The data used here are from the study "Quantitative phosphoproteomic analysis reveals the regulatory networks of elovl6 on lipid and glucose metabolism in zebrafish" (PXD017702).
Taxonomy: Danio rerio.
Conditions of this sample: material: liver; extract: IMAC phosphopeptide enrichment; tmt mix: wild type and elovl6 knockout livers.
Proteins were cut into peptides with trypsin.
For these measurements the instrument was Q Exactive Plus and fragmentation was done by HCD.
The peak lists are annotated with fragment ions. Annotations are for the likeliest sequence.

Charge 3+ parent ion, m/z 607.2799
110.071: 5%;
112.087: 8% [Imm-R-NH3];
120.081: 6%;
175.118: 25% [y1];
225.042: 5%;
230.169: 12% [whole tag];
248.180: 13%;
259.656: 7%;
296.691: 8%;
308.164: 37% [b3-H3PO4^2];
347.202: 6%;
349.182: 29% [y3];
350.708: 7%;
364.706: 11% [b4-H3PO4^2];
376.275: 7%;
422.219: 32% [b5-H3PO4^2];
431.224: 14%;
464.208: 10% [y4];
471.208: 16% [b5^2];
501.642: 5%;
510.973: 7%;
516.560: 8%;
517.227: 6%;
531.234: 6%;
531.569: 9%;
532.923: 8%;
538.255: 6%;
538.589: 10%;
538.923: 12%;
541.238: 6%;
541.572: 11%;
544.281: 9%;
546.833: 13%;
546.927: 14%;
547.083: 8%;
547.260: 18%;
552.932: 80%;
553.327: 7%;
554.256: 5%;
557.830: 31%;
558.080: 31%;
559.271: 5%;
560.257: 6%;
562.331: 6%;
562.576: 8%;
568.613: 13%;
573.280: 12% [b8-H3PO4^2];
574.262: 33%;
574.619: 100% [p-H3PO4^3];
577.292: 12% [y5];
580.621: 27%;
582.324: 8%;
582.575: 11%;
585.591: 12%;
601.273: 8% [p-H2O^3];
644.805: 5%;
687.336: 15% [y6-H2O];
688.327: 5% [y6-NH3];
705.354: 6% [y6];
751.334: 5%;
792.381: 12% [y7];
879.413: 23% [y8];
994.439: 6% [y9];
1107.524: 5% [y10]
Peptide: [+229.1629]-RC[+57.0215]S[+79.9663]LDSSQLDSSR (0.99)
Elemental formula: C65[13C]4H120N22[15N]O30PS
Calculated mass: 1818.8134 Da
Bond coverage: 9 of 12
Protein match: polynucleotide adenylyltransferase (papolg, Q6PGV5)